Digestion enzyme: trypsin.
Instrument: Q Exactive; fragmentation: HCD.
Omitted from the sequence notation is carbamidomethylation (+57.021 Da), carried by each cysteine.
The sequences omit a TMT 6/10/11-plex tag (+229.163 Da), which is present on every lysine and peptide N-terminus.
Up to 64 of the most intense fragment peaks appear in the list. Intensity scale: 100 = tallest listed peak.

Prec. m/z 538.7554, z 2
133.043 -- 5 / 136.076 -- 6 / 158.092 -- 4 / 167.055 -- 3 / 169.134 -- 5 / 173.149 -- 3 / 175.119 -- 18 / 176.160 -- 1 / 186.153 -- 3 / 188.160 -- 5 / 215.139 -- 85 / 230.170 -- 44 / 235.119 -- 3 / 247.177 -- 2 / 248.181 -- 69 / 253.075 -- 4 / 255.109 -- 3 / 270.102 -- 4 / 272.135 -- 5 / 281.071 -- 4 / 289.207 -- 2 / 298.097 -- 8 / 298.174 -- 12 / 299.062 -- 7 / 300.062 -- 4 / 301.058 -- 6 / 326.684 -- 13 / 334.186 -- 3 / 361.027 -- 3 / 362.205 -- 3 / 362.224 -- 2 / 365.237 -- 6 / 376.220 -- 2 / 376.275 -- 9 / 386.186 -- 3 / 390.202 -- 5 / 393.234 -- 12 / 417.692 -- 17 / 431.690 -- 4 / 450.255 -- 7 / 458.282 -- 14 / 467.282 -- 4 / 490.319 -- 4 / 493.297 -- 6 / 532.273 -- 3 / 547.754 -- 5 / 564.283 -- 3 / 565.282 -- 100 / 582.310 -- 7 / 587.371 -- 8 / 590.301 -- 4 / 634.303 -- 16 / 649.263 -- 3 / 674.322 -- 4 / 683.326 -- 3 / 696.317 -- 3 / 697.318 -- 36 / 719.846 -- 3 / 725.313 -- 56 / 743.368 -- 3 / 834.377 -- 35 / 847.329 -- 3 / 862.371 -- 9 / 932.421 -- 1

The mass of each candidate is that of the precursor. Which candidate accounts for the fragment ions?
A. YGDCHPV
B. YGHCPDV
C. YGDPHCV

YGDCHPV (A).

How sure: probable
Fragment assignments: y2 (215.139); b1 (393.234); b2 (450.255); b3 (565.282); b4 (725.313); b5 (862.371); b5++ (431.690); y3-H2O (334.186); a1 (365.237); a4 (697.318); a5 (834.377); C(cam) immonium (133.043); Y immonium (136.076); whole tag (230.170)